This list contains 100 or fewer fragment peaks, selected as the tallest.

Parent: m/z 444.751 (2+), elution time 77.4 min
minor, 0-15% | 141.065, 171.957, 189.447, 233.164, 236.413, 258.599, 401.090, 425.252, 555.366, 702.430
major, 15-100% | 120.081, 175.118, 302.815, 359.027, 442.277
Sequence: ADFLPGLR
Conf.: 0.99
Not ruled out: none close
Modified residues: none | Chemical formula: C41H65N11O11 | Bond coverage: 4 of 7 | Protein match: Glutamate-1-semialdehyde 2,1-aminomutase (hemL, B4EUE1) | Protein positions: 217-224 | Stretches of unproven order: A1-D2, P5-L7
Matched peaks: 120.081 F immonium; 175.118 y1; 425.252 y4-NH3; 442.277 y4; 555.366 y5; 702.430 y6

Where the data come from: Organisms in this study: Candida albicans and Proteus mirabilis HI4320. Experimental condition: strain: HI4320; medium: KBM cell culture medium; treatment: none (unconditioned medium); time: 5 h. Peptides were generated by digestion with trypsin. Acquired on Q Exactive HF.